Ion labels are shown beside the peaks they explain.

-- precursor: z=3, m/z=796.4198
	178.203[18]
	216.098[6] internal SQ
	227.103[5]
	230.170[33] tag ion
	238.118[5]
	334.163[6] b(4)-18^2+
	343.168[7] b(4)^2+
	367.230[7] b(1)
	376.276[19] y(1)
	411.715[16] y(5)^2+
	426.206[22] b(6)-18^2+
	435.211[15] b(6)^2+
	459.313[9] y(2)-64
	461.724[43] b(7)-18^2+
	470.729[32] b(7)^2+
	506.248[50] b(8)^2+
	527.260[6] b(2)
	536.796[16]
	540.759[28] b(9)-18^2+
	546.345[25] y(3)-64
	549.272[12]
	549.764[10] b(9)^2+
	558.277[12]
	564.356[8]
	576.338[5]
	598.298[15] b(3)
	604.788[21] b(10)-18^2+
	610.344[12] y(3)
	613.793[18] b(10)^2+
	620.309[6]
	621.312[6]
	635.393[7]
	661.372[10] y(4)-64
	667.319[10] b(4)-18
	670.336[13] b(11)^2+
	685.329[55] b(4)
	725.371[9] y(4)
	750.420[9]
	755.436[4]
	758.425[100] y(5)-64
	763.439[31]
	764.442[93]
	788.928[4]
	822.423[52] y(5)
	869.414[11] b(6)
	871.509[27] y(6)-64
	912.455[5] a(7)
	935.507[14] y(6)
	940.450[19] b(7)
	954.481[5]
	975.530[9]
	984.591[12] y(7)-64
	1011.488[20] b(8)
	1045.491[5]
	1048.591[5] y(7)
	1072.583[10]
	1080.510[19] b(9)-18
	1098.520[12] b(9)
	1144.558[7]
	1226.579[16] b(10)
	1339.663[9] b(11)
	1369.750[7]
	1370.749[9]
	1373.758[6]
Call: (tmt)-HC(cam)ASPSAASQLILPDSM(ox)K(tmt)
Probability correct: 0.99
Modifications: a TMT 6/10/11-plex tag on the N-terminus, carbamidomethylation on C2, oxidation on M17 and a TMT 6/10/11-plex tag on K18
Calculated mass: 2386.2390 Da
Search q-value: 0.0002
Species: Mus musculus
Measured neutral mass: 2386.238 Da
Order not fixed by the main ion series: P5-S6, S16-M17

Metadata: This sample is of Mus musculus origin. Conditions of this sample: run type: fraction series; material: liver; genotype: Hlcs floxed; time: 24 h fasted; tmt mix: eGFP-injected control and iCre-injected Hlcs liver knockout; fraction: 4. Protein digestion was performed with trypsin. Which instrument and fragmentation? Orbitrap Fusion Lumos and HCD.